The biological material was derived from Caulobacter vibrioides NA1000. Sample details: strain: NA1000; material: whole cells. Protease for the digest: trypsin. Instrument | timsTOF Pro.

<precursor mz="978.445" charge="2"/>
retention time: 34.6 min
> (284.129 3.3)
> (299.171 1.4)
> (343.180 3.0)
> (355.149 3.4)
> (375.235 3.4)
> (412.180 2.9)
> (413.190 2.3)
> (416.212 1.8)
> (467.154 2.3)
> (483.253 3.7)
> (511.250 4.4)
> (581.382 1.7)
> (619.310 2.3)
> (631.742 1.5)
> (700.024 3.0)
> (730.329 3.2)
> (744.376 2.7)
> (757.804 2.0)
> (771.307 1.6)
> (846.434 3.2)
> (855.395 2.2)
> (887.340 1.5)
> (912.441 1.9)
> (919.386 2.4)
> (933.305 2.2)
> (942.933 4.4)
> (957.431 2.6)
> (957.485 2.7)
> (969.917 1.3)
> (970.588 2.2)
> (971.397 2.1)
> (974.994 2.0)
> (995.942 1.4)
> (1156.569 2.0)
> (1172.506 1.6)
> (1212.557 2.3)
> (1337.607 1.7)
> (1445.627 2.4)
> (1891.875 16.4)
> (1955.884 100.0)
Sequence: APDAGVAM[Oxidation]AM[Oxidation]YNLDESIR (90%)
Backbone bonds with an ion: 7 of 17 | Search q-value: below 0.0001 | Order not fixed by the main ion series: P2-D3, A4-G5, A7-Y11, N12-L13, D14-E15, S16-R18
Ion assignments: 284.129 is b3; 375.235 is y3; 412.180 is b5; 511.250 is b6; 619.310 is y5; 846.434 is y7; 942.933 is y17^2+; 969.917 is parent-17^2+; 1337.607 is b13; 1445.627 is y12; 1955.884 is parent